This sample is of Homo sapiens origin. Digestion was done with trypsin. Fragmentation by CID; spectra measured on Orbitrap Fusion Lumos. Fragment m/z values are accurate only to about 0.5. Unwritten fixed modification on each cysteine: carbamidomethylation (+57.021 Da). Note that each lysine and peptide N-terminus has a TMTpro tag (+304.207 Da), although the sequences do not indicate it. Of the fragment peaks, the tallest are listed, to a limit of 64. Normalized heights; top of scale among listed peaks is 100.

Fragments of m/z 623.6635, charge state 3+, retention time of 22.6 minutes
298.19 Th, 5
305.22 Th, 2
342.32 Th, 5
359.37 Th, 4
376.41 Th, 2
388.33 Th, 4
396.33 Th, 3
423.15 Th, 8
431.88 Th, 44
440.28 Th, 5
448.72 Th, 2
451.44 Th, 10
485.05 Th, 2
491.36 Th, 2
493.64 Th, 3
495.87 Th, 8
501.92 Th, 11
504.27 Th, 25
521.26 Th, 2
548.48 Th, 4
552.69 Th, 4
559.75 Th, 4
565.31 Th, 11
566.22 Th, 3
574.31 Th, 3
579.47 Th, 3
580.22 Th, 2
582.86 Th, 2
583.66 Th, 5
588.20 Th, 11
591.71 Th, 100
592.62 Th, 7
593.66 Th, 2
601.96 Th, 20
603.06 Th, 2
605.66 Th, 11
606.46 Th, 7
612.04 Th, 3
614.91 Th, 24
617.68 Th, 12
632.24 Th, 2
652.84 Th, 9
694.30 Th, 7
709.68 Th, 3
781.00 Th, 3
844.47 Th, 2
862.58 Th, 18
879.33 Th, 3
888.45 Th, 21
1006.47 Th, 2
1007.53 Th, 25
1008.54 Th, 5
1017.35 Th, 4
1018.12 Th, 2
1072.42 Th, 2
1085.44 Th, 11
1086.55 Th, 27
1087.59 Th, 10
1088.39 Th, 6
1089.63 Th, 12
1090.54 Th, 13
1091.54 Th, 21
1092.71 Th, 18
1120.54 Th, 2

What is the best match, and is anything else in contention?
ASQCQQPAENK (confident, 99%)

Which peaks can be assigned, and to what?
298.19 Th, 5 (none)
305.22 Th, 2 (none)
342.32 Th, 5 (none)
359.37 Th, 4 (none)
376.41 Th, 2 (b1)
388.33 Th, 4 (none)
396.33 Th, 3 (none)
423.15 Th, 8 (none)
431.88 Th, 44 (y5²⁺)
440.28 Th, 5 (b5²⁺)
448.72 Th, 2 (none)
451.44 Th, 10 (y1)
485.05 Th, 2 (none)
491.36 Th, 2 (none)
493.64 Th, 3 (none)
495.87 Th, 8 (none)
501.92 Th, 11 (none)
504.27 Th, 25 (b6²⁺)
521.26 Th, 2 (none)
548.48 Th, 4 (y2-NH3)
552.69 Th, 4 (none)
559.75 Th, 4 (none)
565.31 Th, 11 (y2)
566.22 Th, 3 (y2 M+1)
574.31 Th, 3 (b3-NH3)
579.47 Th, 3 (none)
580.22 Th, 2 (none)
582.86 Th, 2 (none)
583.66 Th, 5 (none)
588.20 Th, 11 (b8²⁺)
591.71 Th, 100 (b3)
592.62 Th, 7 (b3 M+1)
593.66 Th, 2 (none)
601.96 Th, 20 (none)
603.06 Th, 2 (none)
605.66 Th, 11 (none)
606.46 Th, 7 (none)
612.04 Th, 3 (none)
614.91 Th, 24 (none)
617.68 Th, 12 (precursor-H2O³⁺)
632.24 Th, 2 (none)
652.84 Th, 9 (b9²⁺)
694.30 Th, 7 (none)
709.68 Th, 3 (none)
781.00 Th, 3 (none)
844.47 Th, 2 (none)
862.58 Th, 18 (y5)
879.33 Th, 3 (none)
888.45 Th, 21 (none)
1006.47 Th, 2 (none)
1007.53 Th, 25 (b6)
1008.54 Th, 5 (b6 M+1)
1017.35 Th, 4 (none)
1018.12 Th, 2 (none)
1072.42 Th, 2 (none)
1085.44 Th, 11 (none)
1086.55 Th, 27 (b7-H2O)
1087.59 Th, 10 (b7-H2O M+1)
1088.39 Th, 6 (none)
1089.63 Th, 12 (none)
1090.54 Th, 13 (none)
1091.54 Th, 21 (none)
1092.71 Th, 18 (none)
1120.54 Th, 2 (none)

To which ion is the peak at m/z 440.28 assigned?
m/z: 440.28 | Ion: b5²⁺ | Description: the first 5 residues (ASQCQ), charge 2+

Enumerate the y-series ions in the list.
y1, y2 and y5.